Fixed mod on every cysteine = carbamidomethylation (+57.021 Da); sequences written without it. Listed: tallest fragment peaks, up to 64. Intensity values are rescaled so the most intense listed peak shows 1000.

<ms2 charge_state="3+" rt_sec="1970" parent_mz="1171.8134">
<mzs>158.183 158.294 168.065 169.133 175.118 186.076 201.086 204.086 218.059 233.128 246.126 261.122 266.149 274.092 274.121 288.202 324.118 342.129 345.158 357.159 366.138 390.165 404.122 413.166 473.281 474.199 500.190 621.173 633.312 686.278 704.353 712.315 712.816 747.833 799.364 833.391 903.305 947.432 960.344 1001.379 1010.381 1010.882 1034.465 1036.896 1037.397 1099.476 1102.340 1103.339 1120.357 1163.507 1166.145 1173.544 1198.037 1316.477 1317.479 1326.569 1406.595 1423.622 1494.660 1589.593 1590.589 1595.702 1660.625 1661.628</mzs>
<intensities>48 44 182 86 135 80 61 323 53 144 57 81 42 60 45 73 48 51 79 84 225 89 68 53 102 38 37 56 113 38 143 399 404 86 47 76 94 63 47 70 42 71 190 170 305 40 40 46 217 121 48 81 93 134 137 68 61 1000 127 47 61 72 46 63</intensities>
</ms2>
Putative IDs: {"GCGEGCGPQGCPVCLAEETAPYESNEACGQLR": "99%"}
Mods: only the fixed ones
Precursor error: +0.7 ppm
Explained intensity: 69%
Cleavages seen: 21 of 31
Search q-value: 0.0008
Precursor neutral mass: 3512.418 Da
Peak assignments:
175.118 y1
201.086 AE internal
218.059 b2
233.128 PY-28 internal
246.126 CL-28 internal
261.122 PY internal
274.121 CL internal
288.202 y2
345.158 CLA internal
357.159 CPV internal
390.165 PYE internal
404.122 b4
473.281 y4
474.199 CLAE internal
621.173 b6
633.312 y5
704.353 y6
712.315 y12(2+)
712.816 y12(2+) iso1
747.833 y13(2+)
833.391 y7
903.305 b9
947.432 y8
1034.465 y9
1099.476 y19(2+)
1102.340 b11-18
1103.339 b11-17
1120.357 b11
1163.507 y10
1316.477 b13
1317.479 b13 iso1
1326.569 y11
1406.595 y12-17
1423.622 y12
1494.660 y13
1589.593 b15
1590.589 b15 iso1
1595.702 y14
1660.625 b16
1661.628 b16 iso1

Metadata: Digestion enzyme: trypsin. Fragmentation by HCD.